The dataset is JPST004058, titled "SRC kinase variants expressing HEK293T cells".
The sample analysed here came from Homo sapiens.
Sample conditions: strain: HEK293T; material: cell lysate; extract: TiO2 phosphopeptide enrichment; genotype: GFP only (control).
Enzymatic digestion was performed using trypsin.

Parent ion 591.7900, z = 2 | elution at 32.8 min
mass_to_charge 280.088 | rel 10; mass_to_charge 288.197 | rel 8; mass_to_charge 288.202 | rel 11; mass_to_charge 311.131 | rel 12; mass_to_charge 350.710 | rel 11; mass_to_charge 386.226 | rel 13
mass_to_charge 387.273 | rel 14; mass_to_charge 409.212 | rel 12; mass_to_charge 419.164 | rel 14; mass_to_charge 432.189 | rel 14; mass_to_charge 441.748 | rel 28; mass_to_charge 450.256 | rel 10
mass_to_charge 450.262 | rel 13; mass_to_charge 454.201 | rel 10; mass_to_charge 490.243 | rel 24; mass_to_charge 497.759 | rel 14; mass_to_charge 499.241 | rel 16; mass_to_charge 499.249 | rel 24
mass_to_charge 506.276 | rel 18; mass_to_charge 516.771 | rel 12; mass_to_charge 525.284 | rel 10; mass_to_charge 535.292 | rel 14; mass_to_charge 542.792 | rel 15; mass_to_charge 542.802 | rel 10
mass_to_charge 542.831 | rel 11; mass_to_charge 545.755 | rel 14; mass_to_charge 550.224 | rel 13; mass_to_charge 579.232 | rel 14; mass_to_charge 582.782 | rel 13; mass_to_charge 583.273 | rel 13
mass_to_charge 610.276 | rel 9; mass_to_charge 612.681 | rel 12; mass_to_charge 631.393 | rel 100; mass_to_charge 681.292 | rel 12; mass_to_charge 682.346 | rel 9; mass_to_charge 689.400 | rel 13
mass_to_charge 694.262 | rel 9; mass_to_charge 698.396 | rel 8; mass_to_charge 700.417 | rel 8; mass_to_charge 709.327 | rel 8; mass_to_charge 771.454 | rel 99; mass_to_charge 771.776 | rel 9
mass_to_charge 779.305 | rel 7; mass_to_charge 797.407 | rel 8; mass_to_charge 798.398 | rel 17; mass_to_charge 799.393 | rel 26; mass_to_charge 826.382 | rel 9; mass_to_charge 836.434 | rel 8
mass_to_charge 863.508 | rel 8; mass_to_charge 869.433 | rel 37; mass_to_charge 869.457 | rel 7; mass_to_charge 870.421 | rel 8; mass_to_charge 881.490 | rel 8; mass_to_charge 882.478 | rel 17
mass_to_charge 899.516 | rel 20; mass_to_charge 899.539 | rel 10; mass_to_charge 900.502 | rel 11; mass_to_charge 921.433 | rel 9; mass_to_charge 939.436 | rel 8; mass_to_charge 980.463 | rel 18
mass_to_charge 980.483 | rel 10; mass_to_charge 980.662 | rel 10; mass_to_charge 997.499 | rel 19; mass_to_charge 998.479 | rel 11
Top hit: GQQAS[+79.9663]PFVLR (confidence 99%)
Modified residues: phosphorylation on S5
Theoretical neutral mass: 1181.5594 Da
Matched intensity: 48%
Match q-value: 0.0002
Taxon: Homo sapiens
Observed mass: 1181.565 Da
Order not fixed by the main ion series: G1-Q2, P6-F7, L9-R10
Annotation: 631.393: y5, 771.454: y7-98, 869.433: y7, 490.243: y8-18^2, 499.249: y8^2, 899.516: y8-98, 997.499: y8, 980.463: y8-17, 798.398: y6, 387.273: y3, 583.273: prec-17^2, 582.782: prec-18^2, 386.226: y7-98^2, 288.202: y2, 350.710: y6-98^2, 450.256: y8-98^2, 542.802: prec-98^2, 454.201: b5-98, 700.417: y6-98, 797.407: b8-98